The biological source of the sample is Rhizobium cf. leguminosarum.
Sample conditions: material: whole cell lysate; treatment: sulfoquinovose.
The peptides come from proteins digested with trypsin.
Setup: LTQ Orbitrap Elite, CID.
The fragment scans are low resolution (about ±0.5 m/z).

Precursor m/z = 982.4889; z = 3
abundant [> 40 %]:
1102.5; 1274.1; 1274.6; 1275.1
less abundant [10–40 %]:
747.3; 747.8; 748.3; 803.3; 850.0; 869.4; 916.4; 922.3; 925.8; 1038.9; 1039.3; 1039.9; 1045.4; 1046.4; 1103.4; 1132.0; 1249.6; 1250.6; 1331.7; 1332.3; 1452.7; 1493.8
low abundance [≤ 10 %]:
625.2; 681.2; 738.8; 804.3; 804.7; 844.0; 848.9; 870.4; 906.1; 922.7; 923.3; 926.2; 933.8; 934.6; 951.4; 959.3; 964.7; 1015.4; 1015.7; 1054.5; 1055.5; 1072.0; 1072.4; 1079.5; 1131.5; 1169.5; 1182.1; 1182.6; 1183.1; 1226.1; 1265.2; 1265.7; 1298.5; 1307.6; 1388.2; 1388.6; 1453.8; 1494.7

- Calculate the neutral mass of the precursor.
  First m/z − 1.00728, then × 3: 2944.445 Da.

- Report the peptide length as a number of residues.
  A total of 28 residues.

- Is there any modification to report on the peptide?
  Nope.

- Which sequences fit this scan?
  GIIDPSTGKPIGSNDPFFGEINNELADK
Confidence: 99%

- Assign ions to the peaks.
  747.3,y13++
803.3,y7
804.3,y7 isotope
848.9,b17++
850.0,y24+++
869.4,b9
870.4,b9 isotope
916.4,y8
922.3,b18++
933.8,y17++
1015.4,b20++
1038.9,y19++
1045.4,y9
1072.4,b21++
1079.5,b11
1102.5,y10
1103.4,y10 isotope
1132.0,y21++
1182.1,y22++
1249.6,y11
1265.2,y24-H2O++
1274.1,y24++
1331.7,y25++
1388.2,y26++
1452.7,b15
1453.8,b15 isotope
1493.8,y13
1494.7,y13 isotope